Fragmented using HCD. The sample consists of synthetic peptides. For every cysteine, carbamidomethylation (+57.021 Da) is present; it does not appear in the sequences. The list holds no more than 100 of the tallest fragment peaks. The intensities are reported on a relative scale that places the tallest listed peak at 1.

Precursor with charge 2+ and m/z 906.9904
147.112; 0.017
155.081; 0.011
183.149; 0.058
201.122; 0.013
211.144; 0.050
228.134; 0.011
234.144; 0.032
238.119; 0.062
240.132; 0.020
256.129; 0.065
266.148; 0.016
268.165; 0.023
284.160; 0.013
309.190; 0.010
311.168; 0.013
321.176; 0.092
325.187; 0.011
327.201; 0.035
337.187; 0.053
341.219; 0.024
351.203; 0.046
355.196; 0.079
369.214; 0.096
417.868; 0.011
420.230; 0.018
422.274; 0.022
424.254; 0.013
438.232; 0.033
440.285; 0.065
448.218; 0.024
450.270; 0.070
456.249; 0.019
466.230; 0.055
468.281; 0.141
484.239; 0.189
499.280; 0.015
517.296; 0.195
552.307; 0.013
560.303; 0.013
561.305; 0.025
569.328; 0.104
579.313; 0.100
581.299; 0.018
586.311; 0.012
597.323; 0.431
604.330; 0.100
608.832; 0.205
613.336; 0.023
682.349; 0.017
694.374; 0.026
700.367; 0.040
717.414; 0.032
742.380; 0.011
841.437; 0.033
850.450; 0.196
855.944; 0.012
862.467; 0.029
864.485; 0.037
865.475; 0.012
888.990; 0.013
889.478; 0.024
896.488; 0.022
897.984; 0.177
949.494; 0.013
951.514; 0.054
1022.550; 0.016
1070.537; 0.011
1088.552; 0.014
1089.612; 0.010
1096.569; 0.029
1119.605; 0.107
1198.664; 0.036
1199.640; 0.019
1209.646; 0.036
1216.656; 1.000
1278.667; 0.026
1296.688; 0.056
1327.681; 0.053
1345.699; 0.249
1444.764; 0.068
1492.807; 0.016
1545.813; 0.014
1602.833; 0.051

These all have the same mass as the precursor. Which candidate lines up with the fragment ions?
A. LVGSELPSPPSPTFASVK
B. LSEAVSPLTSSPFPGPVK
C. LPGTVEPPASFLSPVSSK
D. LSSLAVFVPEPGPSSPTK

Best fit: C

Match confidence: 0.99
Ion assignments: {"147.112": "y1", "234.144": "y2", "321.176": "y3", "517.296": "y5", "604.330": "y6", "717.414": "y7", "864.485": "y8", "951.514": "y9", "1022.550": "y10", "1119.605": "y11", "560.303": "y11(2+)", "1216.656": "y12", "608.832": "y12(2+)", "1345.699": "y13", "1444.764": "y14", "1545.813": "y15", "1602.833": "y16", "850.450": "y17(2+)", "211.144": "b2", "268.165": "b3", "369.214": "b4", "468.281": "b5", "597.323": "b6", "694.374": "b7", "862.467": "b9", "949.494": "b10", "1096.569": "b11", "1209.646": "b12", "1296.688": "b13", "1492.807": "b15", "1199.640": "y12-17", "1327.681": "y13-18", "841.437": "y17-18(2+)", "351.203": "b4-18", "450.270": "b5-18", "579.313": "b6-18", "1278.667": "b13-18", "183.149": "a2", "341.219": "a4", "440.285": "a5", "569.328": "a6", "897.984": "parent-18(2+)", "155.081": "PG internal", "201.122": "TV internal", "238.119": "PGT-18 internal", "256.129": "PGT internal", "266.148": "PPA internal", "284.160": "SPV internal", "355.196": "PGTV internal", "484.239": "PGTVE internal", "613.336": "PPASFL internal"}